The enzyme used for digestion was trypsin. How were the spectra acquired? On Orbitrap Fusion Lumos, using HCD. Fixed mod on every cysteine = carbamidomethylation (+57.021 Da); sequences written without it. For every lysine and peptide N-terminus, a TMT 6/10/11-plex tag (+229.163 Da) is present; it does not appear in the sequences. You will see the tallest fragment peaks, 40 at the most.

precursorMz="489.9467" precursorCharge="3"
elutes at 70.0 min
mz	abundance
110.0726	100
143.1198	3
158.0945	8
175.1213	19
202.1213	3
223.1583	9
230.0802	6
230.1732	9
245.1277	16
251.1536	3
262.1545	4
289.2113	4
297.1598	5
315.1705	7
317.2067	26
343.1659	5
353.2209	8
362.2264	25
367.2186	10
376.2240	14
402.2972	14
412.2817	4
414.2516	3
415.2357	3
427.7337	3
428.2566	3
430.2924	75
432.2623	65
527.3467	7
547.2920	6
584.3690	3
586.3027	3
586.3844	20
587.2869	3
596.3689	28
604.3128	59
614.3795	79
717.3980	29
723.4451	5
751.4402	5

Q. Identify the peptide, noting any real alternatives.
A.
1. SLPSHIGDGLSR - 99%

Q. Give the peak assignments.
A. 110.0726: H immonium; 158.0945: y1-17; 175.1213: y1; 223.1583: internal HI-28; 230.0802: internal GDG; 230.1732: cleaved tag; 245.1277: y2-17; 251.1536: internal HI; 262.1545: y2; 289.2113: a1; 317.2067: b1; 343.1659: internal IGDG; 367.2186: b5-18^2+; 376.2240: b5^2+; 402.2972: a2; 412.2817: b2-18; 414.2516: y4-18; 415.2357: y4-17; 427.7337: y8^2+; 430.2924: b2; 432.2623: y4; 527.3467: b3; 547.2920: y5; 586.3027: y6-18; 586.3844: a4; 587.2869: y6-17; 596.3689: b4-18; 604.3128: y6; 614.3795: b4; 717.3980: y7; 723.4451: a5; 751.4402: b5